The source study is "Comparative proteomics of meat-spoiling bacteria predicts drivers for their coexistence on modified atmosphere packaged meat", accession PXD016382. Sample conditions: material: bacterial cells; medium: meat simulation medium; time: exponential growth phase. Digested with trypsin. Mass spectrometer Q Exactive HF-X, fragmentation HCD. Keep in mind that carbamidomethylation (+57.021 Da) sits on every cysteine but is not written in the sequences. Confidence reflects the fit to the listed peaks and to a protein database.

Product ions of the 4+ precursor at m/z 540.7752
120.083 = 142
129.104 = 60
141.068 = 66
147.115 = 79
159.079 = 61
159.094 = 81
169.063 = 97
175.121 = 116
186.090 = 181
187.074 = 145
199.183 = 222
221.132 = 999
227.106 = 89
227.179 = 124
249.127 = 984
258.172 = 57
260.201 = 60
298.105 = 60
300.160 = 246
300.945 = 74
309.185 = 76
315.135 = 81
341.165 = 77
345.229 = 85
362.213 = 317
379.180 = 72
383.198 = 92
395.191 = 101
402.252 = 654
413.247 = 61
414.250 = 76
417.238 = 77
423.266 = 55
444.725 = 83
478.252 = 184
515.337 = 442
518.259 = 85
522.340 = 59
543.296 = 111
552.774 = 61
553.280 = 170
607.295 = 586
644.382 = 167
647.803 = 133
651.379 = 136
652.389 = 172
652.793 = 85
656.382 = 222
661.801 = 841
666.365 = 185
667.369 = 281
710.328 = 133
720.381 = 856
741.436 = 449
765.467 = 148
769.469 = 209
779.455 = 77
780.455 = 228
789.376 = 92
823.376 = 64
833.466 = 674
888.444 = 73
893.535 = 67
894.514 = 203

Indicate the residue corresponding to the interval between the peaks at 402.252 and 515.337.
Between the peaks lies a gap of 113.085, matching leucine or isoleucine (L/I), for which the residue mass is 113.084.

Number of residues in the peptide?
21 residues in total.

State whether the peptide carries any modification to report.
Yes. Modification(s): deamidation on N11.

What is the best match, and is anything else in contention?
  AADSHLGHVFN[+0.9840]DGPPELGGLR [95%]

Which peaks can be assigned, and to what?
- F immonium, 120.083
- y1, 175.121
- y5 2+, 258.172
- internal ELG, 300.160
- y3, 345.229
- y7-H2O 2+, 362.213
- b8 2+, 395.191
- y4, 402.252
- b9 2+, 444.725
- y5, 515.337
- b10 2+, 518.259
- y6, 644.382
- b13-H2O 2+, 652.793
- b13 2+, 661.801
- b14 2+, 710.328
- y7, 741.436
- b8, 789.376
- b16 2+, 823.376
- b9, 888.444

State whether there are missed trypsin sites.
The peptide contains none.

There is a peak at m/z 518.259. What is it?
m/z 518.259 is due to b10 2+, that is, the first 10 residues (AADSHLGHVF), charge 2+.